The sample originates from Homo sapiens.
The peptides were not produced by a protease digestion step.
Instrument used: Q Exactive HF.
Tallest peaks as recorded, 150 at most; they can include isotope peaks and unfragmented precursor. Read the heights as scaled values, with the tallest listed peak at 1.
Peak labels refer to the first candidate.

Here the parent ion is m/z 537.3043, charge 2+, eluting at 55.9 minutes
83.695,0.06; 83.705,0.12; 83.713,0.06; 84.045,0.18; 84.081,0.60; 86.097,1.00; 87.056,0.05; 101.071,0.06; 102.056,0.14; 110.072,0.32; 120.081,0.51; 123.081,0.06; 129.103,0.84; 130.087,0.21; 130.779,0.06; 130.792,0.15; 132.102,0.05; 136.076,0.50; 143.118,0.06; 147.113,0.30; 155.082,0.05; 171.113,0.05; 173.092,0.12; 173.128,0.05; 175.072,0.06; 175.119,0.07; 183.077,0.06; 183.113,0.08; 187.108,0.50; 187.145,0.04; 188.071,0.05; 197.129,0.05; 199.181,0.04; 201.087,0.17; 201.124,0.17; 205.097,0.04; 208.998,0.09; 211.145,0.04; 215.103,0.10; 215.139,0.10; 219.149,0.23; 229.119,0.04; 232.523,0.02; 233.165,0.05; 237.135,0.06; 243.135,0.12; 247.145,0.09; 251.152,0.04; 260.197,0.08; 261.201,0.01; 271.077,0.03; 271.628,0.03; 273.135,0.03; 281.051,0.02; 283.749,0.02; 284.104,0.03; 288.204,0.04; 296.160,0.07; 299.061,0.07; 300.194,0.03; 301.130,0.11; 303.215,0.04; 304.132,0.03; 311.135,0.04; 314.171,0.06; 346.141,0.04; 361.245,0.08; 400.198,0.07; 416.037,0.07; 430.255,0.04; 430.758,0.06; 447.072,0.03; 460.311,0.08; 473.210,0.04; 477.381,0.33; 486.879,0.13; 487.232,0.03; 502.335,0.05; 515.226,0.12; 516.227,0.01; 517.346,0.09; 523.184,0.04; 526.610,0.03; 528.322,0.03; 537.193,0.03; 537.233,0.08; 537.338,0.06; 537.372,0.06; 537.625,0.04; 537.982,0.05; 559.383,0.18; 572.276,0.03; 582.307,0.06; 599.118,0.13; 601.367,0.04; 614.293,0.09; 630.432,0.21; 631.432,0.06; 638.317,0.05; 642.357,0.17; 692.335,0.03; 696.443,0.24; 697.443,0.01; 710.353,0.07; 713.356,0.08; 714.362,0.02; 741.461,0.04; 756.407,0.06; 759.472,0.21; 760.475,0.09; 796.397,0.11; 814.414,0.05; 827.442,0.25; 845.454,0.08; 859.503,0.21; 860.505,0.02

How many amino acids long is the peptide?
A total of 9 residues.

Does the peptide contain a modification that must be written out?
Modifications to report: none.

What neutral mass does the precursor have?
1072.594 Da, calculated as (m/z − 1.00728) × 2.

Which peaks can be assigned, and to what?
147.113: y1, 260.197: y2, 361.245: y3, 460.311: y4, 559.383: y5, 696.443: y6, 859.503: y7, 430.255: y7^2, 215.103: b2, 515.226: b4, 614.293: b5, 713.356: b6, 814.414: b7, 129.103: y1-H2O, 130.087: y1-NH3, 796.397: b7-H2O, 187.108: a2, 487.232: a4, 300.194: int(VVT), 400.198: int(VYH), 84.081: immonium K-NH3, 86.097: immonium L/I, 110.072: immonium H, 136.076: immonium Y, 261.201: y2 iso1, 516.227: b4 iso1, 697.443: y6 iso1, 714.362: b6 iso1, 860.505: y7 iso1

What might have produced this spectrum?
DVYHVVTLK - 0.99

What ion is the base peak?
For m/z 86.097, the assignment is immonium L/I: the immonium ion of leucine or isoleucine.